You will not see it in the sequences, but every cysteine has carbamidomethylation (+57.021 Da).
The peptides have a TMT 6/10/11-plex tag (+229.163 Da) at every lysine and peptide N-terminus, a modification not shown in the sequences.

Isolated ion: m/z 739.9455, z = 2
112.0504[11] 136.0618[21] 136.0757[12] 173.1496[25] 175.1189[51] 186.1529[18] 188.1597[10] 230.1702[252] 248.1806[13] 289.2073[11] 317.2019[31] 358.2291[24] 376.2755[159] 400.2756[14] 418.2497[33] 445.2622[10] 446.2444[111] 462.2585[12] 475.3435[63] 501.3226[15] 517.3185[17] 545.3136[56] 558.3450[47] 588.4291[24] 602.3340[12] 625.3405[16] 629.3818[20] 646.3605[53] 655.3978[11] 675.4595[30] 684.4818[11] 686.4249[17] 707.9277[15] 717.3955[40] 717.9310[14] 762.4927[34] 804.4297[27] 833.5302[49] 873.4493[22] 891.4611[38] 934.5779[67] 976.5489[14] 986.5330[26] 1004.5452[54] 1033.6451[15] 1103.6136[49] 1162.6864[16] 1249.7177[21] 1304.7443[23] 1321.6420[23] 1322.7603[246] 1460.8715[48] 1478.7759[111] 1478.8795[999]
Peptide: SEVTASSLVK
Certainty: 99%
Modifications: only the fixed ones
Bonds covered: 9 of 9
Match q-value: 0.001
Protein's organism: Homo sapiens
Precursor neutral mass: 1477.876 Da
Peptide ends: one end was not made by the enzyme
Order taken from the database: none
Peak labels:
230.17	whole tag
289.21	a1
317.20	b1
376.28	y1
418.25	a2
446.24	b2
475.34	y2
545.31	b3
588.43	y3
646.36	b4
675.46	y4
717.40	b5
762.49	y5
804.43	b6
833.53	y6
873.45	b7-H2O
891.46	b7
934.58	y7
976.55	a8
986.53	b8-H2O
1004.55	b8
1033.65	y8
1103.61	b9
1162.69	y9
1478.88	p

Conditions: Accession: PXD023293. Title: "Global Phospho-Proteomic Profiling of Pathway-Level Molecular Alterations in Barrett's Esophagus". The biological source of the sample is Homo sapiens. Experimental condition: material: esophageal biopsy; multiplexed: Barrett's esophagus, paired adjacent normal and non-Barrett's control biopsies. Digestion enzyme: trypsin. Acquisition instrument: Q Exactive HF-X. Fragment peaks have been charge-reduced to 1+ wherever their charge could be determined.